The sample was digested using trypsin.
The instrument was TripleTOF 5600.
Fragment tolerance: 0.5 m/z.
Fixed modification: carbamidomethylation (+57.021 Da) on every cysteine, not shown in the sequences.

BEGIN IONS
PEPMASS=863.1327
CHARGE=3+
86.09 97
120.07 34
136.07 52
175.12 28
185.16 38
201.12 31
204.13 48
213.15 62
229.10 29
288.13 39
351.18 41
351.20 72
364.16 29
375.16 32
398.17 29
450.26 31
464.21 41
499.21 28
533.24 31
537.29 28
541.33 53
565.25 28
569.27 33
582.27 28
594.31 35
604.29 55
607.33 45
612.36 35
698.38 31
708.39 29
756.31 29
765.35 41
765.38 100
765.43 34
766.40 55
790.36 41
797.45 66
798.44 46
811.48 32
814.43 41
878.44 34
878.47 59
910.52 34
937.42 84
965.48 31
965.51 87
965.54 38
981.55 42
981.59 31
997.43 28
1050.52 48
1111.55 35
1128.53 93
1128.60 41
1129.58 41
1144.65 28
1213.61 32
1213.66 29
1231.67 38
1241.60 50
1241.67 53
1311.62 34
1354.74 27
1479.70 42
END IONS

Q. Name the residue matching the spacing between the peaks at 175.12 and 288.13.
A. They sit 113.01 apart, and that matches leucine or isoleucine (L/I) (residue mass 113.08).

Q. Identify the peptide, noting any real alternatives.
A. VTVIKAPHYPGIGPVDESGIPTAIR
Confidence in the match: high

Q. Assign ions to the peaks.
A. immonium L/I 86.09 | immonium Y 136.07 | y1 175.12 | b2 201.12 | y2 288.13 | y7(2+) 364.16 | b5 541.33 | b11(2+) 582.27 | b6 612.36 | b15-18(2+) 756.31 | b15(2+) 765.38 | y16(2+) 790.36 | y8 814.43 | y22(2+) 1144.65 | y13 1311.62

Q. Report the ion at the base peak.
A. For m/z 765.38, the assignment is b15(2+): the first 15 residues (VTVIKAPHYPGIGPV), charge 2+.

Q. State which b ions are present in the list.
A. b2, b5, b6, b11 and b15.

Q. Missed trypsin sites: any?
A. 1, namely after K5.